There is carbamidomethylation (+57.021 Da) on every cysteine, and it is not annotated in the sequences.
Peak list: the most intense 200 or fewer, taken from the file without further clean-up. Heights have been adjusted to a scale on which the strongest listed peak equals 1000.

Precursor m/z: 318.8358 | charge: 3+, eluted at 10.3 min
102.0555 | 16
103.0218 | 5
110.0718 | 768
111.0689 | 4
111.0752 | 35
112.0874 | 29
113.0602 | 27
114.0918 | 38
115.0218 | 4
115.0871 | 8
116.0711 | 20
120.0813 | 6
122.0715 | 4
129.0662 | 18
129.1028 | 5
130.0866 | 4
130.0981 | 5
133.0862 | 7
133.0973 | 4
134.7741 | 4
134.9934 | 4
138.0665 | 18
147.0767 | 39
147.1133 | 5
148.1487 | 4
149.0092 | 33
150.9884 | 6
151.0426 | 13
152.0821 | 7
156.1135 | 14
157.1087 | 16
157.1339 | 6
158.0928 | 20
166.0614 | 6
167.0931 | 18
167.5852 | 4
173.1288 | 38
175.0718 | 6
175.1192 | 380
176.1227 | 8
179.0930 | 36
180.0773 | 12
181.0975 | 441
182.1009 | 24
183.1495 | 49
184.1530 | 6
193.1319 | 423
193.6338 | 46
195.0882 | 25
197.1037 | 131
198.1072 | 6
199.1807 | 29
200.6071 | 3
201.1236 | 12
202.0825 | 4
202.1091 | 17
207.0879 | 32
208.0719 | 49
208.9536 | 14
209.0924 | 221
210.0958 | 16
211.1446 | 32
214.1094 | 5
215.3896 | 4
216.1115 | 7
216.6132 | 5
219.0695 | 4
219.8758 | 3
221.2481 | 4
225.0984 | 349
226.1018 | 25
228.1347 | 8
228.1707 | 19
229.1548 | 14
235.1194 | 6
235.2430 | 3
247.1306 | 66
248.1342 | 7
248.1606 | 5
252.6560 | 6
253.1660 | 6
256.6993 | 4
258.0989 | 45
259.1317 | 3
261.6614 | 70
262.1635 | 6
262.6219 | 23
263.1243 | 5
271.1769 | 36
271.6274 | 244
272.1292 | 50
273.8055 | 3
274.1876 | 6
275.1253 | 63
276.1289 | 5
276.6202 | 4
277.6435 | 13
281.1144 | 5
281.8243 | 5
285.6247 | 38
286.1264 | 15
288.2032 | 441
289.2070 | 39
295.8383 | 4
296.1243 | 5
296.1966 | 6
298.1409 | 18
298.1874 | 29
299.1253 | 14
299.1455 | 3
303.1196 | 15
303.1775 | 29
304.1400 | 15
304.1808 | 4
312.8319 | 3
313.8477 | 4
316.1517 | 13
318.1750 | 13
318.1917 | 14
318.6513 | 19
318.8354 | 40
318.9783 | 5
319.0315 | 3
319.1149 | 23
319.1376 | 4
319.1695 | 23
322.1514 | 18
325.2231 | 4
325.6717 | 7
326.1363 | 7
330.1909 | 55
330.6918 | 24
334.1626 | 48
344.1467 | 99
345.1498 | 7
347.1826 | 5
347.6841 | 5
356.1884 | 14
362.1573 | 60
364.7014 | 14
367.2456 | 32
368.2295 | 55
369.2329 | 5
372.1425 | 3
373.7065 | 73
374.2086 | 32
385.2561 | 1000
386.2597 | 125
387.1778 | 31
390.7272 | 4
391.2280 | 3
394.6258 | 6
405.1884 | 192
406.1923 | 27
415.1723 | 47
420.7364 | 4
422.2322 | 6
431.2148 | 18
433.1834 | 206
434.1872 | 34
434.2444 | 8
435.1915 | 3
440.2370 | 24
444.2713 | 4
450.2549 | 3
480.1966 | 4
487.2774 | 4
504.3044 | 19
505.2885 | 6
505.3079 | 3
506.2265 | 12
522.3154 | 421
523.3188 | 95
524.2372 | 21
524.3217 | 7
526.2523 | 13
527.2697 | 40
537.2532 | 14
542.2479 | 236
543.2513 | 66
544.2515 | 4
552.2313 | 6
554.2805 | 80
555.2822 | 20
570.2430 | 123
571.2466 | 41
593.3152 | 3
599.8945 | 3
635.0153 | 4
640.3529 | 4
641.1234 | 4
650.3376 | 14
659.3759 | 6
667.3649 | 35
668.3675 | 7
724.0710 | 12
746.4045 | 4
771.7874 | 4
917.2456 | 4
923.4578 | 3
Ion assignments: {"175.12": "y1+", "288.20": "y2+", "385.26": "y3+", "193.13": "y3++", "522.32": "y4+", "261.66": "y4++", "659.38": "y5+", "330.19": "y5++", "746.40": "y6+", "373.71": "y6++", "422.23": "y7++", "281.82": "y7+++", "209.09": "b2+", "296.12": "b3+", "433.18": "b4+", "570.24": "b5+", "285.62": "b5++", "157.11": "y1-H2O+", "158.09": "y1-NH3+", "271.18": "y2-NH3+", "367.25": "y3-H2O+", "368.23": "y3-NH3+", "504.30": "y4-H2O+", "505.29": "y4-NH3+", "364.70": "y6-H2O++", "415.17": "b4-H2O+", "552.23": "b5-H2O+", "276.62": "b5-H2O++", "181.10": "a2+", "405.19": "a4+", "542.25": "a5+", "312.83": "parent-H2O+++", "318.84": "parent+++", "183.15": "internal PL-CO", "197.10": "internal SH-CO", "207.09": "internal SH-H2O", "211.14": "internal PL", "225.10": "internal SH", "235.12": "internal HP", "247.13": "internal HH-CO", "275.13": "internal HH", "304.14": "internal PSH-H2O", "322.15": "internal PSH", "344.15": "internal SHH-H2O", "362.16": "internal SHH", "110.07": "H immonium", "112.09": "R-NH3 immonium", "111.08": "H immonium 13C", "176.12": "y1+ 13C", "182.10": "a2+ 13C", "184.15": "internal PL-CO 13C", "193.63": "y3++ 13C", "198.11": "internal SH-CO 13C", "210.10": "b2+ 13C", "226.10": "internal SH 13C", "248.13": "internal HH-CO 13C", "262.16": "y4++ 13C", "276.13": "internal HH 13C", "286.13": "b5++ 13C", "289.21": "y2+ 13C", "330.69": "y5++ 13C", "345.15": "internal SHH-H2O 13C", "369.23": "y3-NH3+ 13C", "374.21": "y6++ 13C", "386.26": "y3+ 13C", "406.19": "a4+ 13C", "434.19": "b4+ 13C", "435.19": "b4+ 13C2", "505.31": "y4-H2O+ 13C", "523.32": "y4+ 13C", "524.32": "y4+ 13C2", "543.25": "a5+ 13C", "544.25": "a5+ 13C2", "571.25": "b5+ 13C"}
Call: [Gln->pyro-Glu]-QPSHHPLR, probability 99%
PTMs: cyclisation to pyroglutamate on the N-terminus; Formula: C42H63N15O11; Monoisotopic mass: 953.4831 Da; Error: +2.5 ppm; From protein: 5' exonuclease Apollo (DCLRE1B, Q9H816); Protein positions: 388-395; Species: Homo sapiens; Order taken from the database: none

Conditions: Source organism: Homo sapiens. Proteolysis: trypsin. Dissociation method: HCD.